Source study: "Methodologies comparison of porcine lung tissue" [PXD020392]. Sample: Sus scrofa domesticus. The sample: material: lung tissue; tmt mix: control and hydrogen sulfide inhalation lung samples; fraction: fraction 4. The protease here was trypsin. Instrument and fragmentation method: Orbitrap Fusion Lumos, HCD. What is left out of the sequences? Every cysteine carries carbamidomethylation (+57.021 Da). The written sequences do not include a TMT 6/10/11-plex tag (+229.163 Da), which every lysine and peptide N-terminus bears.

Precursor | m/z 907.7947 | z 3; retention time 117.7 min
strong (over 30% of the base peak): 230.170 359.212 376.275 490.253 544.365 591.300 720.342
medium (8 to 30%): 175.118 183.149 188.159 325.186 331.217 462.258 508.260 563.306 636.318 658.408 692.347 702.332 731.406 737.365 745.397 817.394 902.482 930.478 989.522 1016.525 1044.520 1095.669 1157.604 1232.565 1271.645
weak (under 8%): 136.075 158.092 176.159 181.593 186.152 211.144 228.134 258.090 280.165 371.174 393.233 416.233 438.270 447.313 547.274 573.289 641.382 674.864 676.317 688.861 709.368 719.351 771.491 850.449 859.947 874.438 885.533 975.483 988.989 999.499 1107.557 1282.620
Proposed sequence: YDQTIRPICLPCTEGSNQALR
Probability: 0.99
Next best: n/a
Theoretical neutral mass: 2720.3577 Da; Error: +1.7 ppm; Matched intensity: 41%; Bond coverage: 11 of 20; Measured neutral mass: 2720.362 Da; Residues the ladder does not order: R6-C9, P11-C12, G15-L20
Peak assignments:
230.170 cleaved tag
720.342 b(4)-17
490.253 b(2)-18
508.260 b(2)
175.118 y(1)
745.397 y(7)
737.365 b(4)
1232.565 y(11)
636.318 b(3)
989.522 b(6)-17
371.174 internal PIC
850.449 b(5)
393.233 b(1)
874.438 y(8)
688.861 b(9)^2
975.483 y(9)
988.989 b(14)^2
136.075 imm Y
709.368 a(4)
158.092 y(1)-17
719.351 b(4)-18
1107.557 y(19)^2
Apparently also in the isolation window: EMTEPLNLNPAK, charge 2, m/z 908.01; its peaks: y(1) 376.275, y(2) 447.313, y(3) 544.365, b(3) 591.300, y(4) 658.408, y(5) 771.491, b(5) 817.394, y(6) 885.533, b(6) 930.478, b(7) 1044.520, y(8) 1095.669, b(8) 1157.604, b(9) 1271.645